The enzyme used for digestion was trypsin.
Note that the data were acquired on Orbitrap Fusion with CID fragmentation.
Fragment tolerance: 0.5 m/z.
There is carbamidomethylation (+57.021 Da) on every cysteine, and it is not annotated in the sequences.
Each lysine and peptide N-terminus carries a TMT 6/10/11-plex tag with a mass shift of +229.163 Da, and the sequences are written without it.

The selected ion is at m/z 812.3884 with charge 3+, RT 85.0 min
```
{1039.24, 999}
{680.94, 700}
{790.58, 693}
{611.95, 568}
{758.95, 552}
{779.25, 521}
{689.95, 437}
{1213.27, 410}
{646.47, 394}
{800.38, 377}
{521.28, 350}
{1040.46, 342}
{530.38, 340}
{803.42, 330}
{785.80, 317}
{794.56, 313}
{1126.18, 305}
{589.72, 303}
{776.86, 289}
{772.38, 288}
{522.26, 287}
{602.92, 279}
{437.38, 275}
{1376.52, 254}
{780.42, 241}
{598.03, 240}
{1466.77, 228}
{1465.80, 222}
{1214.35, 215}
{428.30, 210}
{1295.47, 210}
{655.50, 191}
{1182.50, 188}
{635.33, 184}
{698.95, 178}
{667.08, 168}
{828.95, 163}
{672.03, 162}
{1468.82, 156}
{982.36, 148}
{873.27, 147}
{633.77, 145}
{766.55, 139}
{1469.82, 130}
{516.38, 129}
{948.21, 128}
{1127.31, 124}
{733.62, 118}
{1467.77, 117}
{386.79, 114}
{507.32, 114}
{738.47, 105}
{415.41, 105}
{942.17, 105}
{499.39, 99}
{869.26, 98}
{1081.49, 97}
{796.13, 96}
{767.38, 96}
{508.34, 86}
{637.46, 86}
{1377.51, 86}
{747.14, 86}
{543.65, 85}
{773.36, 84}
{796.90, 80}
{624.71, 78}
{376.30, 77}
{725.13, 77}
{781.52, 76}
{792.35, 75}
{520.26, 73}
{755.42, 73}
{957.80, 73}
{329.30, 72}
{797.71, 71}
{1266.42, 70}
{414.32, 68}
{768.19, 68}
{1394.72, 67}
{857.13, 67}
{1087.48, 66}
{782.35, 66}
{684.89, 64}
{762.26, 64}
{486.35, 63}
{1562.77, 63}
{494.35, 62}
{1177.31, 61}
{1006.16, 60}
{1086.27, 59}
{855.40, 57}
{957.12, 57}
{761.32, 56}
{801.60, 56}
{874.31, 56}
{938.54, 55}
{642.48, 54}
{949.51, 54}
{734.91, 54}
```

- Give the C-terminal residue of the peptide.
  Arginine (R).

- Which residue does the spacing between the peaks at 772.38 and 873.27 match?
  Observed 100.89, residue mass 101.05, matched to threonine (T).

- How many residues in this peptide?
  17 residues.

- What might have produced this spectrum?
  YEIHTWYSSPYPQEYSR
Confidence: 99%

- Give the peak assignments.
  779.25	y6
942.17	y7
1039.24	y8
520.26	y8^2
1126.18	y9
1213.27	y10
1376.52	y11
1562.77	y12
635.33	b3
772.38	b4
386.79	b4^2
873.27	b5
437.38	b5^2
530.38	b6^2
611.95	b7^2
655.50	b8^2
698.95	b9^2
747.14	b10^2
828.95	b11^2
1006.16	b14^2
1087.48	b15^2
761.32	y6-H2O
762.26	y6-NH3
855.40	b5-H2O
646.47	b8-H2O^2
689.95	b9-H2O^2
738.47	b10-H2O^2
773.36	b4 iso1
780.42	y6 iso1
874.31	b5 iso1
1127.31	y9 iso1
1214.35	y10 iso1
1377.51	y11 iso1

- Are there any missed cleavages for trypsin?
  Missed sites: 0.

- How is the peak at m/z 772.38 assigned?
  m/z 772.38, ion b4, the first 4 residues (YEIH), charge 1+.

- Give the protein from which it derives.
  Histone acetyltransferase KAT6A (KAT6A, Q92794), residues 517 to 533.